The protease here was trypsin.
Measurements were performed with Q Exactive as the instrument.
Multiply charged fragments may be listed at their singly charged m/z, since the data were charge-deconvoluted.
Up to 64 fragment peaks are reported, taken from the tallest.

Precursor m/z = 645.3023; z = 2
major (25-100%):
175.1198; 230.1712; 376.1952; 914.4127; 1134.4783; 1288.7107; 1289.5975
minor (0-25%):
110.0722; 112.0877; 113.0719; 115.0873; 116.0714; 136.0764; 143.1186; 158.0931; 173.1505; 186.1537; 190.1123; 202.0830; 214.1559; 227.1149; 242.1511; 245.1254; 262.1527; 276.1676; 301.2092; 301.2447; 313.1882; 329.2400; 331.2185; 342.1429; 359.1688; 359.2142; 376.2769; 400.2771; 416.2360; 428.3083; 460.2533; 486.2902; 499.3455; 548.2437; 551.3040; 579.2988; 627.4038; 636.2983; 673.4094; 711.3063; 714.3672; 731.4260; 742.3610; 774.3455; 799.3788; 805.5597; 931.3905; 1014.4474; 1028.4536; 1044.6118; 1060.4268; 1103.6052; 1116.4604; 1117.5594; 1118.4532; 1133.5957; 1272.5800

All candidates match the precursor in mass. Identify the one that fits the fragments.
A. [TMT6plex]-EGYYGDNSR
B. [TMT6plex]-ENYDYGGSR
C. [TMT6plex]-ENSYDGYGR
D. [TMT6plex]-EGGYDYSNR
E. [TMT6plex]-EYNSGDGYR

Choice A ([TMT6plex]-EGYYGDNSR).

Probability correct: 0.99
Peaks accounted for:
- 1289.5975: p
- 230.1712: tag ion
- 376.1952: y(3)
- 175.1198: y(1)
- 914.4127: b(6)
- 579.2988: b(3)
- 112.0877: immonium R-NH3
- 136.0764: immonium Y
- 931.3905: y(8)
- 359.2142: b(1)
- 331.2185: a(1)
- 158.0931: y(1)-NH3
- 551.3040: a(3)
- 742.3610: b(4)
- 416.2360: b(2)
- 714.3672: a(4)
- 359.1688: y(3)-NH3
- 799.3788: b(5)
- 245.1254: y(2)-NH3
- 636.2983: p-H2O 2+
- 262.1527: y(2)
- 1028.4536: b(7)
- 711.3063: y(6)
- 548.2437: y(5)